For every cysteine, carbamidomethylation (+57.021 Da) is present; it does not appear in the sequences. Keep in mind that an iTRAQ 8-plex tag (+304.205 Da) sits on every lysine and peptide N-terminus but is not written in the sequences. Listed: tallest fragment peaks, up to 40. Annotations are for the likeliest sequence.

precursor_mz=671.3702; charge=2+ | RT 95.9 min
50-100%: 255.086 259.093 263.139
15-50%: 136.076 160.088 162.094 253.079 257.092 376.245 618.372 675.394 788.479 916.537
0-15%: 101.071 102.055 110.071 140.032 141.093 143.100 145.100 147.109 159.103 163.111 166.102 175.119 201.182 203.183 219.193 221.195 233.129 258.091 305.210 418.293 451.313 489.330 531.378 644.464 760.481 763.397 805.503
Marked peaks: 263.139 is y2; 376.245 is b1; 489.330 is b2; 618.372 is b3; 675.394 is b4; 788.479 is b5; 916.537 is b6; 760.481 is a5; 101.071 is Imm-Q; 102.055 is Imm-E; 136.076 is Imm-Y; 305.210 is intact tag
ID: ALEGLQYPF
Conf.: 99%
Modifications: only the fixed ones
Formula: C57[13C]7H96N13[15N]O17
Theoretical neutral mass: 1340.7283 Da
Bonds covered: 7 of 8
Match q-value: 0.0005
From protein: Nidogen-1 (NID1, P14543)
Protein's organism: Homo sapiens
Cleavage: one end was not made by the enzyme
Order taken from the database: P8-F9

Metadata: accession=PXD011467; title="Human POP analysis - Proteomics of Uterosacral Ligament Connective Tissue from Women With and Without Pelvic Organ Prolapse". The sample under study is from Homo sapiens. Sample conditions: material: uterosacral ligament connective tissue. Protein cleavage by trypsin. MS used: Q Exactive.